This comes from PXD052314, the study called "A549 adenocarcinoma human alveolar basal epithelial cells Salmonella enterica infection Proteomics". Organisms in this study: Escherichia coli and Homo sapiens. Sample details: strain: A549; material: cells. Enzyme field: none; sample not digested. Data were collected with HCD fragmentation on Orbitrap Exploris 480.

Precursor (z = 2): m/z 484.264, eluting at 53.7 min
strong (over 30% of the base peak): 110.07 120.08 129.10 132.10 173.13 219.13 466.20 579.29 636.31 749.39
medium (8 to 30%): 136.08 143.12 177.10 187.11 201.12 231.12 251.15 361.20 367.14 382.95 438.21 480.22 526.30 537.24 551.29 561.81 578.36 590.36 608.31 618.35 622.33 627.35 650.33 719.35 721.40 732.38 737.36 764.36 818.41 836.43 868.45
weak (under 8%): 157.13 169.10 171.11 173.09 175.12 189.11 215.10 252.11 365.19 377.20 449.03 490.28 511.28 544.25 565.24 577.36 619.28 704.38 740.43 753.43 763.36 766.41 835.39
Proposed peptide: VDNHIGISI
Reliability: 0.99
Close rivals: nothing close
Formula: C42H70N12O14 | Theoretical neutral mass: 966.5134 Da | Bonds covered: 7 of 8 | Species: Homo sapiens | Measured neutral mass: 966.513 Da | Stretches of unproven order: N3-H4
Fragment ions:
imm(H): 110.07
y1+: 132.10
int IG-CO: 143.12
int IG: 171.11
a2+: 187.11
y2-H2O+: 201.12
b2+: 215.10
y2+: 219.13
int HI: 251.15
int NH: 252.11
int NHI: 365.19
int DNH: 367.14
a4+: 438.21
b4+: 466.20
int DNHI: 480.22
a5+: 551.29
b5+: 579.29
a6+: 608.31
b6-NH3+: 619.28
b6+: 636.31
a7+: 721.40
b7+: 749.39
y7+: 753.43
b8-H2O+: 818.41
b8+: 836.43
y8+: 868.45